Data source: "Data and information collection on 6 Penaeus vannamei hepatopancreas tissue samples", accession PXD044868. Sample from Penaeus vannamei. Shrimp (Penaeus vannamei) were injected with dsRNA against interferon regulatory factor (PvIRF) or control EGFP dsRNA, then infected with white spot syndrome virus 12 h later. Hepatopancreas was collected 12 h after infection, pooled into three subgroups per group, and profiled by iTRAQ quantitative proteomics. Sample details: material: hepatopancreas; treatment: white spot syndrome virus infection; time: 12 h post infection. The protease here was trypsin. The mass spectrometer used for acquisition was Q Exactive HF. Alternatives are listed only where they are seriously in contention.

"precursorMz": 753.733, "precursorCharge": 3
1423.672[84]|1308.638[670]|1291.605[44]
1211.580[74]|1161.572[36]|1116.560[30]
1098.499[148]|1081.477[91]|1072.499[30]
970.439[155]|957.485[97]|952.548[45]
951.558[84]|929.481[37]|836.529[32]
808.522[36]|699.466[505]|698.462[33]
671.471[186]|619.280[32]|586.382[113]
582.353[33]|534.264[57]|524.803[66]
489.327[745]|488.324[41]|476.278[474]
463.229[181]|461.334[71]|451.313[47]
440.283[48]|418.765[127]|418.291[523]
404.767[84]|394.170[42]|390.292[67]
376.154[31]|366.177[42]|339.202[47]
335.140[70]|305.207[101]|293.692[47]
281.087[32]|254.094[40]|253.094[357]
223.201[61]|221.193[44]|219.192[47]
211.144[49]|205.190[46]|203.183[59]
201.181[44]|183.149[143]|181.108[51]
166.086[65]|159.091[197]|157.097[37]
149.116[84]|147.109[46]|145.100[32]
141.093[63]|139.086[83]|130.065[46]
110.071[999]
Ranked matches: {"[iTRAQ8plex]-LAPLHDPLQGFREEWF": "99%"}
PTMs: an iTRAQ 8-plex tag on the N-terminus
Calculated mass: 2258.1791 Da
Bonds covered: 10 of 15
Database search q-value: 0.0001
Neutral mass: 2258.177 Da
Residues the ladder does not order: G10-W15
Explained peaks: 166.086 = y1 | 970.439 = y7 | 1098.499 = y8 | 1211.580 = y9 | 1308.638 = y10 | 1423.672 = y11 | 418.291 = b1 | 489.327 = b2 | 586.382 = b3 | 699.466 = b4 | 836.529 = b5 | 418.765 = b5^2+ | 951.558 = b6 | 476.278 = b6^2+ | 524.803 = b7^2+ | 1081.477 = y8-NH3 | 1291.605 = y10-NH3 | 461.334 = a2 | 671.471 = a4 | 183.149 = internal-PL-CO | 211.144 = internal-PL | 253.094 = internal-HD | 339.202 = internal-PLQ | 366.177 = internal-LHD | 463.229 = internal-PLHD | 110.071 = imm. H | 159.091 = imm. W